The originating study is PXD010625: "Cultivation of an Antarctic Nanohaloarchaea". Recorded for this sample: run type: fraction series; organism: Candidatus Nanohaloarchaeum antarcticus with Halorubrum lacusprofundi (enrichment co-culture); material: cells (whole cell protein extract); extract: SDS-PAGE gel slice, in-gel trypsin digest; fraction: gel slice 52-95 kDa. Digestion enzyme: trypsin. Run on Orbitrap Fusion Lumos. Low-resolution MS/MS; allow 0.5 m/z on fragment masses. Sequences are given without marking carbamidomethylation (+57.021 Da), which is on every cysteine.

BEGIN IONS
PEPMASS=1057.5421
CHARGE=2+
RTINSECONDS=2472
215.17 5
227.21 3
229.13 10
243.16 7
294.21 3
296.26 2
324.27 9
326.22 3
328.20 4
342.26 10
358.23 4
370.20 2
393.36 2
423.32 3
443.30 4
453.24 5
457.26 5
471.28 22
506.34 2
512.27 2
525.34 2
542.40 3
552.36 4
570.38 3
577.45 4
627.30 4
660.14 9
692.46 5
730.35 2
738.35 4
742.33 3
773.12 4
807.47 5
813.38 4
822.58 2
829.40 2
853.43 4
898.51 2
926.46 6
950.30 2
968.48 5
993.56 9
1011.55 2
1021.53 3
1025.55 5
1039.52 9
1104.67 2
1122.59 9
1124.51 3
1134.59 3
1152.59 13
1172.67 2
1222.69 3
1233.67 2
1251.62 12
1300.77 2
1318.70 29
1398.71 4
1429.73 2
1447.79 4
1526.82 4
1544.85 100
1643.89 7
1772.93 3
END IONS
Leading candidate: EIVEVPEPVEWDDALVFK - 99%
Mods: none | Molecular formula: C99H148N20O31 | Monoisotopic mass: 2113.0619 Da | Precursor error: +3.6 ppm | Matched intensity: 66% | Backbone bonds with an ion: 14 of 17 | Neutral mass: 2113.070 Da | Residues the ladder does not order: E1-I2, P8-V9, F17-K18
Marked peaks: a2 = 215.17; b2 = 243.16; y2 = 294.21; b3-18 = 324.27; b3 = 342.26; y3 = 393.36; a4 = 443.30; b4-18 = 453.24; b4 = 471.28; y4 = 506.34; a5 = 542.40; b5-18 = 552.36; b5 = 570.38; y5 = 577.45; y11^2 = 660.14; y6 = 692.46; y13^2 = 773.12; y7 = 807.47; y14^2 = 822.58; y8 = 993.56; y9 = 1122.59; y11-18 = 1300.77; y11 = 1318.70; y12-18 = 1429.73; y12 = 1447.79; y13-18 = 1526.82; y13 = 1544.85; y14 = 1643.89; y15 = 1772.93